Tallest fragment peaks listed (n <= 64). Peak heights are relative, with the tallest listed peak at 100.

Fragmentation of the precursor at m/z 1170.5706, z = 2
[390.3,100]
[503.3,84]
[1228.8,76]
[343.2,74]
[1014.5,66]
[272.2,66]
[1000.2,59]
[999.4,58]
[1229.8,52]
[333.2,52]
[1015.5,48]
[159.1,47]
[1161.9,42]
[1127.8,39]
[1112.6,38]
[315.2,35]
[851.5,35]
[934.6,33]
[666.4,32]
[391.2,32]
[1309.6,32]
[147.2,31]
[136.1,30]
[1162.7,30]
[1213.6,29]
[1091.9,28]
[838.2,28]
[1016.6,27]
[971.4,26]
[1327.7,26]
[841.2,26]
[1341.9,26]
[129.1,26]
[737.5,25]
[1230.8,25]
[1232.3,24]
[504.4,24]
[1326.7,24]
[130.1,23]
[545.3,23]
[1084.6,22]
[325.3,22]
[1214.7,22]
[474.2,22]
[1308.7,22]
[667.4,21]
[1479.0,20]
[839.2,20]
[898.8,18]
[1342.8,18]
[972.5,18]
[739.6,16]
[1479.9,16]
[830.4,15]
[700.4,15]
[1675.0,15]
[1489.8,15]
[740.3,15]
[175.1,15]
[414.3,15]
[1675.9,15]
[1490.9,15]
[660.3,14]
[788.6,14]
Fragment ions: 147.2 y1 +K, 333.2 y2 +W, 390.3 y3 +G, 503.3 y4 +L, 666.4 y5 +Y, 737.5 y6 +A, 851.5 y7 +N, 1014.5 y8 +Y, 1127.8 y9 +I, 1228.8 y10 +T, 1341.9 y11 +L, 1479.0 y12 +H, 841.2 y14++ +SD, 898.8 y15++ +D, 1091.9 y19++, 272.2 b3 +SAL, 343.2 b4 +A, 474.2 b5 +M, 545.3 b6 +A, 660.3 b7 +D, 999.4 b10 +SDH, 1112.6 b11 +L, 1213.6 b12 +T, 1326.7 b13 +I, 1489.8 b14 +Y, 1675.0 b16 +NA, 838.2 b16++, 129.1 y1-H2O, 788.6 y13-H2O++, 325.3 b4-H2O, 1308.7 b13-H2O, 1084.6 a11, 315.2 y2-H2O or a4, 1161.9 precursor-H2O++, 136.1 Y immonium, 391.2 y3 isotope, 504.4 y4 isotope, 1015.5 y8 isotope, 1214.7 b12 isotope, 1229.8 y10 isotope, 1342.8 y11 isotope, 1479.9 y12 isotope, 1490.9 b14 isotope, 1675.9 b16 isotope
Sequence: SALAMADSDHLTIYNAYLGWK (confident)
Mods: none
Share of listed intensity explained: 75%
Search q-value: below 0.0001
Species: Homo sapiens
Observed mass: 2339.127 Da
Stretches of unproven order: S1-A2, S8-D9

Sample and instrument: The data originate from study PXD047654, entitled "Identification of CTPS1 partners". organism=Homo sapiens. Sample details: strain: HEK293T; material: cells; extract: GFP-Trap immunoprecipitate, on-bead tryptic digest. Digestion of the proteins employed trypsin. Mass spectrometer: Orbitrap Fusion. Fragmentation method: HCD. Fragment masses are of low resolution, good to about 0.5 m/z.